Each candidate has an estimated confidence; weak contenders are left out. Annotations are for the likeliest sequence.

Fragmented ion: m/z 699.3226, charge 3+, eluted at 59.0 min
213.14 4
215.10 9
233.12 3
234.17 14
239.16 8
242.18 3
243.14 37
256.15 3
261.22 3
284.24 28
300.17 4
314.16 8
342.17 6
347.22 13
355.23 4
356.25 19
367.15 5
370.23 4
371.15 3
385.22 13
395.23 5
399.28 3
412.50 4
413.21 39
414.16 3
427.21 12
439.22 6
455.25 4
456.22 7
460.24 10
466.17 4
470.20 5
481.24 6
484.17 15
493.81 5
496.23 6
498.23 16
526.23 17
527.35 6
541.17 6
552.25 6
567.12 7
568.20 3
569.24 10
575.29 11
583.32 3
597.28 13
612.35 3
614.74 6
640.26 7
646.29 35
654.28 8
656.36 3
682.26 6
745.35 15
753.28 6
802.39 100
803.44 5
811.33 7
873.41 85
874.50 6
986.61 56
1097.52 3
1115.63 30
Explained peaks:
m/z 439.22: y3
m/z 496.23: y4
m/z 284.24: y5++
m/z 682.26: y6
m/z 811.33: y7
m/z 261.22: b2
m/z 243.14: b2-H2O
m/z 356.25: b3-H2O
m/z 484.17: b4-H2O
m/z 233.12: a2
Suggested sequence: LFLQC[Carbamidomethyl]VYETMEDAGYTR
Assignment confidence: 90%
Other contenders: none in contention
Mods: carbamidomethylation on C5; Theoretical neutral mass: 2094.9391 Da; Explained intensity: 16%; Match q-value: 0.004; Source protein: Polyketide synthase PksL (pksL, Q05470); Location: 2017-2033; Observed mass: 2094.946 Da; Stretches of unproven order: L1-F2, L3-M10, Y15-R17

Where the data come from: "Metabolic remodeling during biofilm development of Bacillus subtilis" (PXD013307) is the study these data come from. Sample species: Bacillus subtilis subsp. subtilis NCIB 3610 = ATCC 6051 = DSM 10. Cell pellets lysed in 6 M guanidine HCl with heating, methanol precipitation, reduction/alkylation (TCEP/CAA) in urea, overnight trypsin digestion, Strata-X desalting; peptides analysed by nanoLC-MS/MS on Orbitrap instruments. Conditions of this sample: strain: NCIB 3610; material: pellicle biofilm cells; time: 28 h. Enzymatic digestion was performed using trypsin. Fragmentation = HCD. MS2 resolution: low (0.5 m/z tolerance).